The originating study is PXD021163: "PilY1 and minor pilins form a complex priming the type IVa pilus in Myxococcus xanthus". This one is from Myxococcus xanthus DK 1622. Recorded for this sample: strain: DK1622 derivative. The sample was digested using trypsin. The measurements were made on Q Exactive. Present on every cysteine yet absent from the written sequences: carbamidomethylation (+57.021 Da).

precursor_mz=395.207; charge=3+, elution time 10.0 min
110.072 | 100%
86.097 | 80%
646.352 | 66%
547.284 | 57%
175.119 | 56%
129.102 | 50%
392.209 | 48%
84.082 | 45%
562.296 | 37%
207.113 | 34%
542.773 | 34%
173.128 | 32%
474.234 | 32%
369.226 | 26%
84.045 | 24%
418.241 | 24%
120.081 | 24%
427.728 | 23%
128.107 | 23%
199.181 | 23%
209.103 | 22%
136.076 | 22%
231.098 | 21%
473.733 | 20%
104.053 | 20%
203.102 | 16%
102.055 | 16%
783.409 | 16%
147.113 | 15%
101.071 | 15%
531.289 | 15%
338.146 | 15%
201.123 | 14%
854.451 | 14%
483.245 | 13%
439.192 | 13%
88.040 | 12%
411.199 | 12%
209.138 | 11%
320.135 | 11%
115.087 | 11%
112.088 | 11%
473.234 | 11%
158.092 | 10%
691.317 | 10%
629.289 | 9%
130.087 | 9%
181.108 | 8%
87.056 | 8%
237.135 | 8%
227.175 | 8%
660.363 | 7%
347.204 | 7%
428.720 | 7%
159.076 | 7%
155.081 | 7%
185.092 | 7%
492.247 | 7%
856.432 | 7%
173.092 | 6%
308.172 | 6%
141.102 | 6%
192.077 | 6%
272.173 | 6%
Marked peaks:
175.119: y1
347.204: y3
418.241: y4
547.284: y5
646.352: y6
783.409: y7
392.209: y7 2+
854.451: y8
427.728: y8 2+
492.247: y9 2+
542.773: y10 2+
201.123: b2
158.092: y1-NH3
483.245: y9-H2O 2+
173.128: a2
308.172: internal AHV
320.135: internal EAH-H2O
338.146: internal EAH
439.192: internal TEAH
84.045: imm E-H2O
102.055: imm E
110.072: imm H
112.088: imm R-NH3
Shortlist:
1) VTEAHVEATAR, probability 0.99
Mods: none
Calculated monoisotopic mass: 1182.5993 Da
Intensity explained: 46%
Backbone bonds with an ion: 9 of 10
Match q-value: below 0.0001
Protein's organism: Myxococcus xanthus
Measured neutral mass: 1182.599 Da